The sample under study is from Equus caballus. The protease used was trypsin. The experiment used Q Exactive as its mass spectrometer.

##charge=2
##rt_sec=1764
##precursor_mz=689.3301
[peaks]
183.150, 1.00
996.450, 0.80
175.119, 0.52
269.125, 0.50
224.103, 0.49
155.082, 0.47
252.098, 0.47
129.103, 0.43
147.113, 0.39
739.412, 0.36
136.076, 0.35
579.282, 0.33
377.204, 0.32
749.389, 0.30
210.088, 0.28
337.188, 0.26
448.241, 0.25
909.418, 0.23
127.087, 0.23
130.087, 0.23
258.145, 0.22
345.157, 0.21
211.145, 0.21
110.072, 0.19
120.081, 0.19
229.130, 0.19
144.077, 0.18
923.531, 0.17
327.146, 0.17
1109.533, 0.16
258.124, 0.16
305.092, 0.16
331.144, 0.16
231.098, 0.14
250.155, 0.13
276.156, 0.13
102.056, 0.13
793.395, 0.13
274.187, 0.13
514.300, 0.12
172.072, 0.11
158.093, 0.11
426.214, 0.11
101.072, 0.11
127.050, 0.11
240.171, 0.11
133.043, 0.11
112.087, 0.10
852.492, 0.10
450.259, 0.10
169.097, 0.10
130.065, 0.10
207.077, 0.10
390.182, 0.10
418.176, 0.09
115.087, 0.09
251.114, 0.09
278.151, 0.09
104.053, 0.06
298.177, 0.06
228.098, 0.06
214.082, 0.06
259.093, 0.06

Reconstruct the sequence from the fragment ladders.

A precursor at m/z 689.3301 with charge 2+ means a neutral mass of 1376.646 Da.

y series | from C-terminus | start H2O + H+ (19.018):
y1 147.113: +128.095 = K
y2 276.156: +129.043 = E
y3 377.204: +101.048 = T
y4 448.241: +71.037 = A
y5 579.282: +131.041 = M
y7 749.389: +170.107 = a gap, perhaps A + V, or G + L/I
y8 909.418: +160.029 = C(+57.02)
y9 996.450: +87.032 = S
y10 1109.533: +113.083 = L/I
The whole peptide (MH+) lies 268.12 above the last y ion, matching a stretch of undetermined residues

b ions read from the N-terminal end; the starting point is a proton (1.007):
b2 172.072: +171.065 = a gap, perhaps G + N
b3 269.125: +97.053 = P

The steps fix (171.065 Da)PLSC(cam)(170.107 Da)MATEK, where a mass stands for residues that they leave open. Read L as L or I.

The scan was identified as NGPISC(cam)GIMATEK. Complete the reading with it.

171.065 Da is NG, whose residues add up to 171.064.
170.107 Da is GI, whose residues add up to 170.106.
Its calculated mass is 1376.643 Da, and the precursor gives 1376.646.

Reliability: firm
Fragment annotation: 102.056 = imm(E) | 104.053 = imm(M) | 129.103 = y1-H2O | 130.087 = y1-NH3 | 133.043 = imm(C(cam)) | 144.077 = a2 | 147.113 = y1 | 172.072 = b2 | 251.114 = b3-H2O | 252.098 = b3-NH3 | 258.145 = y2-H2O | 269.125 = b3 | 276.156 = y2 | 298.177 = int(PIS) | 305.092 = int(SC(cam)G) | 331.144 = int(C(cam)GI) | 377.204 = y3 | 418.176 = int(ISC(cam)G) | 448.241 = y4 | 579.282 = y5 | 749.389 = y7 | 909.418 = y8 | 996.450 = y9 | 1109.533 = y10